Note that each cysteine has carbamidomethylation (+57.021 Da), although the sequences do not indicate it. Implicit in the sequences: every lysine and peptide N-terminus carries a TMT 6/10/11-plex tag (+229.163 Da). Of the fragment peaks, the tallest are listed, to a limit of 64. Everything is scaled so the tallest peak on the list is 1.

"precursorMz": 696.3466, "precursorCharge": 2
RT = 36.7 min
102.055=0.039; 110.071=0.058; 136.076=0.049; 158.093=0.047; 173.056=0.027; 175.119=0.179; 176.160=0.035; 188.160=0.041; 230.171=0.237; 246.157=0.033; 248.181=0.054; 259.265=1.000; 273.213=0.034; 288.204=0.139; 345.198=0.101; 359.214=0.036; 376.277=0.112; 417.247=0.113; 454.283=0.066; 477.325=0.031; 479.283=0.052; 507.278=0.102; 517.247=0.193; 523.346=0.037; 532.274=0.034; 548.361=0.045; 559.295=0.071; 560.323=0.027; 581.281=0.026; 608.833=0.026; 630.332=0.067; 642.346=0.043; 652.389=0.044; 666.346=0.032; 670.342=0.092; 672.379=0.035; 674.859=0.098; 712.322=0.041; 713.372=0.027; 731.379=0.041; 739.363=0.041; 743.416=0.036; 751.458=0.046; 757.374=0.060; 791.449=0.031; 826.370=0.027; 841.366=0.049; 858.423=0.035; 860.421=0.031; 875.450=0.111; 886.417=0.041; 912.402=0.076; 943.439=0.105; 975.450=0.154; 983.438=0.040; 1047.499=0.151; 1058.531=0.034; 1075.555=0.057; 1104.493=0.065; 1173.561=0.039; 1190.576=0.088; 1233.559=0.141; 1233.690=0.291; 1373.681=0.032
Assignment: N[+0.9840]GDITEDELR - almost certain
Precursor error: +0.5 ppm; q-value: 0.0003; Species: Bacillus subtilis; Observed mass: 1390.679 Da
Assigned peaks:
102.055=0.039 [immonium E]; 110.071=0.058 [?]; 136.076=0.049 [?]; 158.093=0.047 [y1-NH3]; 173.056=0.027 [?]; 175.119=0.179 [y1]; 176.160=0.035 [?]; 188.160=0.041 [?]; 230.171=0.237 [tag ion]; 246.157=0.033 [?]; 248.181=0.054 [?]; 259.265=1.000 [?]; 273.213=0.034 [?]; 288.204=0.139 [y2]; 345.198=0.101 [b1]; 359.214=0.036 [?]; 376.277=0.112 [?]; 417.247=0.113 [y3]; 454.283=0.066 [?]; 477.325=0.031 [?]; 479.283=0.052 [?]; 507.278=0.102 [?]; 517.247=0.193 [b3]; 523.346=0.037 [?]; 532.274=0.034 [y4]; 548.361=0.045 [?]; 559.295=0.071 [?]; 560.323=0.027 [?]; 581.281=0.026 [?]; 608.833=0.026 [?]; 630.332=0.067 [b4]; 642.346=0.043 [?]; 652.389=0.044 [?]; 666.346=0.032 [?]; 670.342=0.092 [?]; 672.379=0.035 [?]; 674.859=0.098 [?]; 712.322=0.041 [?]; 713.372=0.027 [b5-H2O]; 731.379=0.041 [b5]; 739.363=0.041 [?]; 743.416=0.036 [?]; 751.458=0.046 [?]; 757.374=0.060 [?]; 791.449=0.031 [?]; 826.370=0.027 [?]; 841.366=0.049 [?]; 858.423=0.035 [y7-NH3]; 860.421=0.031 [b6]; 875.450=0.111 [y7]; 886.417=0.041 [?]; 912.402=0.076 [?]; 943.439=0.105 [?]; 975.450=0.154 [b7]; 983.438=0.040 [?]; 1047.499=0.151 [y9]; 1058.531=0.034 [?]; 1075.555=0.057 [?]; 1104.493=0.065 [b8]; 1173.561=0.039 [?]; 1190.576=0.088 [?]; 1233.559=0.141 [?]; 1233.690=0.291 [?]; 1373.681=0.032 [?]

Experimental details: Source species: Bacillus subtilis PY79. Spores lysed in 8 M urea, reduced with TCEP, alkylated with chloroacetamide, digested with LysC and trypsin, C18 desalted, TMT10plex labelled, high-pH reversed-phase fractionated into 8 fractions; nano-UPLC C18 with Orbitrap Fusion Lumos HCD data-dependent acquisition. Sample conditions: strain: PY79; material: mature spores; extract: high pH reversed-phase peptide fraction; fraction: 1. Proteins were cut into peptides with trypsin.